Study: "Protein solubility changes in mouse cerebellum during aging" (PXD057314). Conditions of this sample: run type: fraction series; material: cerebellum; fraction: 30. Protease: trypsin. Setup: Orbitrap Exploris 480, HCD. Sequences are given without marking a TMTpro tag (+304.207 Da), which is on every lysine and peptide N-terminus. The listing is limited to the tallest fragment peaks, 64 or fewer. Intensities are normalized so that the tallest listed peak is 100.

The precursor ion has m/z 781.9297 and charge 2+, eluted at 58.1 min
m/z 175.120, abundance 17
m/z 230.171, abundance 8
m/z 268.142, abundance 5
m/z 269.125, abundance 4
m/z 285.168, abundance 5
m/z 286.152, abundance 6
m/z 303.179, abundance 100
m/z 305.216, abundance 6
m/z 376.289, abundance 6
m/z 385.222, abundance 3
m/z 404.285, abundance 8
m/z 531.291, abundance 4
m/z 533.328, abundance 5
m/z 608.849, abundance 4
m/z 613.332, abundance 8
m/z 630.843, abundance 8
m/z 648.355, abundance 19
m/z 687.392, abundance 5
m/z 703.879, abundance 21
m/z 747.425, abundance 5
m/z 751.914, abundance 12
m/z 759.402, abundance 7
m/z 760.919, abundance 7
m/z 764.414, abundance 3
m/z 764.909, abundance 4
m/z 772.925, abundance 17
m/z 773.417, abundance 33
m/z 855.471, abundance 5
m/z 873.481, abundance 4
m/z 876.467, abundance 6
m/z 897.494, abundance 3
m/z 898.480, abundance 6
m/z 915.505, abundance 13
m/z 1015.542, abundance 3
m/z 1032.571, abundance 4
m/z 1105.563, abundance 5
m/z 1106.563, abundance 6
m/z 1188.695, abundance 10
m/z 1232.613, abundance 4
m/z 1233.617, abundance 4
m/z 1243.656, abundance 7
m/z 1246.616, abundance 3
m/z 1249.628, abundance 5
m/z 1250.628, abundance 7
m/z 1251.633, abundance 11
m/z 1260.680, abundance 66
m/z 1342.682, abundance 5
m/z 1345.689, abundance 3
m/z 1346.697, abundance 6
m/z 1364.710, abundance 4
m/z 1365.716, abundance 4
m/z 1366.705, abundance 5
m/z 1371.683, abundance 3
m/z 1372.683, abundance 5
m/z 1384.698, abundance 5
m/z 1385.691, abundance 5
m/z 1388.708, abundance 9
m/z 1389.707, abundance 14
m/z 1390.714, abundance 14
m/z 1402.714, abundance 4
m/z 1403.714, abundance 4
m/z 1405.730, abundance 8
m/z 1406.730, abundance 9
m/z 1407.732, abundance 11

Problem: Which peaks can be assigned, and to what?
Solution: y1 (175.12), y2 (303.18), y4 (531.29), y5 (687.39), y7 (915.51), b1 (404.29), b2 (533.33), b3 (648.36), b4 (747.43), b5 (876.47), b6 (1032.57), b8 (1260.68), b8^2 (630.84), y2-H2O (285.17), y2-NH3 (286.15), y7-H2O (897.49), y7-NH3 (898.48), b6-NH3 (1015.54), b8-NH3 (1243.66), a1 (376.29), precursor-H2O^2 (772.93), precursor-NH3^2 (773.42), VER internal (385.22), tag ion (305.22)

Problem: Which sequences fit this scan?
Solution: {"VEDVERLDQR": "99%"}

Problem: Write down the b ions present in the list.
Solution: b1, b2, b3, b4, b5, b6 and b8.